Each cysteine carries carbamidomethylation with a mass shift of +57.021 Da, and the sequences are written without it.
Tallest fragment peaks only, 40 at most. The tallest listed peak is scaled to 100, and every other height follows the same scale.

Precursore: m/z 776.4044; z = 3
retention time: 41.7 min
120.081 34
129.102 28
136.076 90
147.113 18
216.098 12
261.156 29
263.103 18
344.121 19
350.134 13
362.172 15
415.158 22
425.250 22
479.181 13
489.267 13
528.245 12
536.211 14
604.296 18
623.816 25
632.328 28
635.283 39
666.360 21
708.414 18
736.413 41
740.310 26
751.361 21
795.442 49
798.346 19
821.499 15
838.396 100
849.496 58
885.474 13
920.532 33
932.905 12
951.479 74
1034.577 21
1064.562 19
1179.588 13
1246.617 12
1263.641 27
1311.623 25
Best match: APNRPSIIANNDLLSFDEVNK 99%
Formula: C101H163N29O34
Bonds covered: 13 of 20
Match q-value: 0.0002
Source protein: Halomucin (CUB97_11720, A0A2M8M465)
Protein's organism: Prevotella intermedia
Residues the ladder does not order: A1-I7, E18-V19
Peak assignments:
y1: 147.11
y2: 261.16
y4: 489.27
y5: 604.30
y6: 751.36
y7: 838.40
y8: 951.48
y9: 1064.56
y10: 1179.59
b7: 736.41
b8: 849.50
b8(2+): 425.25
b9: 920.53
b10: 1034.58
b12: 1263.64
b12(2+): 632.33
y1-H2O: 129.10
b12-NH3: 1246.62
b12-NH3(2+): 623.82
a7: 708.41
a8: 821.50
internal FD: 263.10
internal NND: 344.12
internal SFD: 350.13
internal ANND: 415.16
internal SFDE: 479.18
Imm-F: 120.08

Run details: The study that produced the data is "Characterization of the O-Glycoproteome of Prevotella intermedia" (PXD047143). The biological material was derived from Prevotella intermedia ATCC 25611 = DSM 20706. Experimental condition: strain: ATCC 25611. Digestion protease: trypsin. Spectra from Orbitrap Fusion Lumos.